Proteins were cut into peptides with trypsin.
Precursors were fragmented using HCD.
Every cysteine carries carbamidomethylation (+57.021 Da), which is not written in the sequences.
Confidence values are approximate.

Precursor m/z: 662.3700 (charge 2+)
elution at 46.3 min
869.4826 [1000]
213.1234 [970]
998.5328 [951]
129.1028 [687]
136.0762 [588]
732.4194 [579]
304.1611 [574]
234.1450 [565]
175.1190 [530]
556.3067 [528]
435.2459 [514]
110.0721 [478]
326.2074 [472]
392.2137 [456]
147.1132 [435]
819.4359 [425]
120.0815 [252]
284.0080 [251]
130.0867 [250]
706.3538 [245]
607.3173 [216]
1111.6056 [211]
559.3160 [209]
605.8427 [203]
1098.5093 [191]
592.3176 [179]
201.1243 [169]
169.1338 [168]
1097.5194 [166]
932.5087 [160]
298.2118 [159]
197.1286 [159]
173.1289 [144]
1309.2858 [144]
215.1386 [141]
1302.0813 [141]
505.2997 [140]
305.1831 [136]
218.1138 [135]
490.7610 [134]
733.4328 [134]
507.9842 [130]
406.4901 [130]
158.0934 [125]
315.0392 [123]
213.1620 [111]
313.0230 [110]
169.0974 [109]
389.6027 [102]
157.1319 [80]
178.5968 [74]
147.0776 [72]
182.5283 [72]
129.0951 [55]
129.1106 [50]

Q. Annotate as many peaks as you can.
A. 869.4826 (y8), 213.1234 (b2), 998.5328 (y9), 129.1028 (y1-18), 732.4194 (y7), 234.1450 (y2), 556.3067 (y10^2), 435.2459 (y8^2), 110.0721 (immonium H), 326.2074 (b3), 392.2137 (y4), 147.1132 (y1), 819.4359 (b7), 130.0867 (y1-17), 706.3538 (b6), 1111.6056 (y10), 605.8427 (y11^2), 592.3176 (b5), 201.1243 (internal LS), 932.5087 (b8), 298.2118 (a3), 173.1289 (internal LS-28), 505.2997 (y5), 305.1831 (y3), 490.7610 (y9-18^2), 213.1620 (internal VI)

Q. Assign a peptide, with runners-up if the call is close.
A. [Acetyl]-AVIEHNLLSASK (confidence 0.99)

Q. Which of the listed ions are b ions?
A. b2, b3, b5, b6, b7 and b8.

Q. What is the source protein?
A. COP9 signalosome complex subunit 4 (COPS4, Q9BT78), residues 303 to 314.